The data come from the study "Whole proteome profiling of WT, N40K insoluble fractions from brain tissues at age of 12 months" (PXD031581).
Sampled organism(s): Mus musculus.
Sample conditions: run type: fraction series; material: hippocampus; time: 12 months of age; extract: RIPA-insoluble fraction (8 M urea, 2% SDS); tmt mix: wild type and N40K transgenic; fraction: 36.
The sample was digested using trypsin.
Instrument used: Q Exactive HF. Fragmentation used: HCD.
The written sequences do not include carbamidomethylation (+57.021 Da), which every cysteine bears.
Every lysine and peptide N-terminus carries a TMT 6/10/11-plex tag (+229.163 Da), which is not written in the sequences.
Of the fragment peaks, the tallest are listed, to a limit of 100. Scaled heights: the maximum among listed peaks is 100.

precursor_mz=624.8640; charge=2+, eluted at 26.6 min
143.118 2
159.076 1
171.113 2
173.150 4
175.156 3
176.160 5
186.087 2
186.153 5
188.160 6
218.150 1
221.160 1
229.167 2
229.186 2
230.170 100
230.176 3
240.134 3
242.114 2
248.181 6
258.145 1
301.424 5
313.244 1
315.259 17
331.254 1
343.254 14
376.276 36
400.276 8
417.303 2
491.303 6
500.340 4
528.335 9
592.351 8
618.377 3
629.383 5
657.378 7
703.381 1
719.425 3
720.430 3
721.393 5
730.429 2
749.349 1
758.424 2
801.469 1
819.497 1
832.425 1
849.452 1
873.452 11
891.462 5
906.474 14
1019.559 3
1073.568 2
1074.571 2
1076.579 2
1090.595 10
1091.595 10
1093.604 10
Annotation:
m/z 376.28: y1 +K
m/z 491.30: y2 +D
m/z 592.35: y3 +T
m/z 721.39: y4 +E
m/z 849.45: y5 +Q
m/z 906.47: y6 +G
m/z 343.25: b1 +L
m/z 400.28: b2 +G
m/z 528.34: b3 +Q
m/z 657.38: b4 +E
m/z 758.42: b5 +T
m/z 873.45: b6 +D
m/z 703.38: y4-H2O
m/z 832.43: y5-NH3
m/z 315.26: a1
m/z 500.34: a3
m/z 629.38: a4
m/z 730.43: a5
m/z 230.17: cleaved tag
Possible peptides:
1. LGQETDK [about even, 60%]
2. IGQETDK [about even, 40%]